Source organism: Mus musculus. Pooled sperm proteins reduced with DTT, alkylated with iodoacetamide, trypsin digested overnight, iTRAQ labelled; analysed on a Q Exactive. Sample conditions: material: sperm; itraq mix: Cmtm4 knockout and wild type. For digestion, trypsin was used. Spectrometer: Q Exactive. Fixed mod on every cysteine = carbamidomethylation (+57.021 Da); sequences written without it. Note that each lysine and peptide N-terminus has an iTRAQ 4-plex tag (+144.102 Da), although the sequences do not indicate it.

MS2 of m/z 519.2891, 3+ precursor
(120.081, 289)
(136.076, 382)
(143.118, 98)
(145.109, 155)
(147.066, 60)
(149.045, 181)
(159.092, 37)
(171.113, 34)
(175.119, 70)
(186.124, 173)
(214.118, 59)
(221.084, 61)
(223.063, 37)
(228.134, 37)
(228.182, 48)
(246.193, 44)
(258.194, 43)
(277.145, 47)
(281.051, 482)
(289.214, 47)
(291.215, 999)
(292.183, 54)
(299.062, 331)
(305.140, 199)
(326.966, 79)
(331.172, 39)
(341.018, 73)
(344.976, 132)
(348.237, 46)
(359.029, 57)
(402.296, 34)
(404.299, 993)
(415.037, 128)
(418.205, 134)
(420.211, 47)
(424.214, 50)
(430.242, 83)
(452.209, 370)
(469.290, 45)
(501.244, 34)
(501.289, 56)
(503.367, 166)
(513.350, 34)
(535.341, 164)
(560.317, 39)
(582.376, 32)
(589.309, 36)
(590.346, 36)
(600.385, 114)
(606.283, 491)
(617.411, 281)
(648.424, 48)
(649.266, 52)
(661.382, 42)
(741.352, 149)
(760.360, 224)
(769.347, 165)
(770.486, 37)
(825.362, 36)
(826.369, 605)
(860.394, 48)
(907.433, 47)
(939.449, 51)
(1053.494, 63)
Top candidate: CFPGYGINVLK
Match confidence: 0.99
PTMs: only the fixed ones
Monoisotopic mass: 1554.8472 Da
Error: -1.1 ppm
Protein: Zona pellucida-binding protein 1 (Zpbp, Q62522)
Position in protein: 301-311
Precursor neutral mass: 1554.845 Da
Residues the ladder does not order: P3-G4
Matched peaks: y1 = 291.215 | y2 = 404.299 | b6 = 826.369 | b4 = 606.283 | Imm-Y = 136.076 | b2 = 452.209 | Imm-F = 120.081 | y4 = 617.411 | b1 = 305.140 | int NV-CO = 186.124 | y3 = 503.367 | b5 = 769.347 | cleaved tag = 145.109 | a5 = 741.352 | y4-NH3 = 600.385 | int GI-CO = 143.118 | b8 = 1053.494 | int NV = 214.118 | b7 = 939.449 | a2 = 424.214 | a1 = 277.145 | int IN = 228.134 | y6-NH3 = 770.486 | int GI = 171.113